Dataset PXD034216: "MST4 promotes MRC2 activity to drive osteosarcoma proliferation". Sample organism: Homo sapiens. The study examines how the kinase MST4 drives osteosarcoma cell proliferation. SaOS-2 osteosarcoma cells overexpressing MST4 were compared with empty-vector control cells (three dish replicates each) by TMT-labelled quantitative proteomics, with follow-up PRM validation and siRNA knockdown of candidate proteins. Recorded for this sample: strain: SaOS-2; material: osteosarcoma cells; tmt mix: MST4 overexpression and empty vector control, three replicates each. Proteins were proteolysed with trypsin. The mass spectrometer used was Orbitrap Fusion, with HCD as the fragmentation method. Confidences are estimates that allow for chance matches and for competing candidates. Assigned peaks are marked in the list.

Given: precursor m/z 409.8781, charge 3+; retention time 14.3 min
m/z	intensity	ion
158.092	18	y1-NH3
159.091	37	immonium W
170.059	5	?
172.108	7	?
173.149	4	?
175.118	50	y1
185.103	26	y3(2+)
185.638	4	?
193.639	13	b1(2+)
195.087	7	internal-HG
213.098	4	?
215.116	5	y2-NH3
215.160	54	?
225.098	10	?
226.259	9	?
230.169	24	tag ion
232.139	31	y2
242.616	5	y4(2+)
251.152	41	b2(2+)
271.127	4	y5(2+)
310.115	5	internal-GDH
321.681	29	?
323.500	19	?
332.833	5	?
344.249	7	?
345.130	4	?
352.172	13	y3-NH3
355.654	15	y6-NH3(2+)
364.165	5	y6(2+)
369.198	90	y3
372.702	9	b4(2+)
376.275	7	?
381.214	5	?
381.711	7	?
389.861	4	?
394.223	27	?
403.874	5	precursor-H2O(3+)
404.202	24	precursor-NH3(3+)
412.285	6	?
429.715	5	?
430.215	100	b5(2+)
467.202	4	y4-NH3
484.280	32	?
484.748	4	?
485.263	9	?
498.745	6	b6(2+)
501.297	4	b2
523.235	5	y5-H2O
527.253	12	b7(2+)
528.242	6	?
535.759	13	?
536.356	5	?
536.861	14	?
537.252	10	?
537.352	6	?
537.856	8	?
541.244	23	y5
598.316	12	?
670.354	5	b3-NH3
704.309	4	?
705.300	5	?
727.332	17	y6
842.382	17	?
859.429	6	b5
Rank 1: (+229.16)-RDWGDHGR (prob. 99%)
Chemical formula: C49[13C]4H79N18[15N]O15
Intensity explained: 62%
Bond coverage: 7 of 7
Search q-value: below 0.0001
Protein: Scaffold attachment factor B1 (SAFB, Q15424)
Position in protein: 819-826
Protein's organism: Homo sapiens
Order not shown by the fragments: none